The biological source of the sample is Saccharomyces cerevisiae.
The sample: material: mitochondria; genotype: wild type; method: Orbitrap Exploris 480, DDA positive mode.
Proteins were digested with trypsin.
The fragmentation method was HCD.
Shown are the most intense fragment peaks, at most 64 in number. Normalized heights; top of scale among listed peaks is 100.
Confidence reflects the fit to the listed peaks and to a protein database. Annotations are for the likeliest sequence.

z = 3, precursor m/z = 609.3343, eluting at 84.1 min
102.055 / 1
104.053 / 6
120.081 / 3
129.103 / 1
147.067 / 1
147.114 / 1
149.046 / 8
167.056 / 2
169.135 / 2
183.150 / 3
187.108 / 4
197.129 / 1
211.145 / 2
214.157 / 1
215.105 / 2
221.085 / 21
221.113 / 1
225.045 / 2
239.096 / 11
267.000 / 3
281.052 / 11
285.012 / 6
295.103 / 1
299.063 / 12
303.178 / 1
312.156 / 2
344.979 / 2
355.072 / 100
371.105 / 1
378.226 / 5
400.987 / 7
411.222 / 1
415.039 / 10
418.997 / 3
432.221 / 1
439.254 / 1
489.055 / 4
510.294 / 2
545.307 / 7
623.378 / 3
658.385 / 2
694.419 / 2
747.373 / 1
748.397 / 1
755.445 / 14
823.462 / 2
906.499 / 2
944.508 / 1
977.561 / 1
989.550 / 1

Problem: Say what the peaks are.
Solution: {"immonium E": 102.06, "immonium M": 104.05, "y2": 303.18, "y6 2+": 378.23, "b4": 411.22, "y3": 432.22, "b5": 510.29, "y4": 545.31, "b6": 623.38, "y5": 658.39, "b7": 694.42, "y6": 755.45, "b8": 823.46, "b9-H2O": 906.50}

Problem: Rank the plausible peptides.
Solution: APIEVLAETM[+15.9949]PILEQR
Match confidence: almost certain

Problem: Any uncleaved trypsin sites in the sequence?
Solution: None were missed.

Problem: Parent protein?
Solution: L-lactate dehydrogenase (cytochrome) (CYB2, P00175), residues 463 to 478.

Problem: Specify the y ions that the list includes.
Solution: y2, y3, y4, y5 and y6.

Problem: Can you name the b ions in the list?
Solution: b4, b5, b6, b7 and b8.